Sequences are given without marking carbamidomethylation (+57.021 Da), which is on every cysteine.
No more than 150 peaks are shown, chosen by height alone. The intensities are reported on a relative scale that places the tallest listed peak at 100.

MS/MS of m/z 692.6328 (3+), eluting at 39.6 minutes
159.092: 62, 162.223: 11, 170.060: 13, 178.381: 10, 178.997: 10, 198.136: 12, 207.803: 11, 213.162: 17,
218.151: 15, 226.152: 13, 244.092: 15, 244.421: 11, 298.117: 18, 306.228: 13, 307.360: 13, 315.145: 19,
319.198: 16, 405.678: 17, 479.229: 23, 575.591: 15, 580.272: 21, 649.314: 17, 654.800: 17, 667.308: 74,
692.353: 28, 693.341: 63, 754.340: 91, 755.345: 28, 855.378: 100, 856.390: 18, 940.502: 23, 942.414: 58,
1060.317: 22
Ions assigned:
159.092,immonium W
218.151,y2
244.092,internal QD
298.117,b2-NH3
315.145,b2
319.198,y3
479.229,y4
580.272,y5
667.308,y6
754.340,y7
755.345,y7 13C
855.378,y8
942.414,y9
Possible sequences:
  WQDDLSTGGSSSTSSTCTKA (probable, 90%)
Mods: only the fixed ones; Molecular formula: C82H130N24O37S; Calculated mass: 2074.8749 Da; Mass error: +0.8 ppm; Protein: One cut domain family member 2 (ONECUT2, O95948); Position in protein: 485-504; Protein's organism: Homo sapiens

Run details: The material is from Homo sapiens. Sample conditions: strain: U2OS; extract: His10-SUMO-2 conjugate purification (denaturing). Ions fragmented via HCD.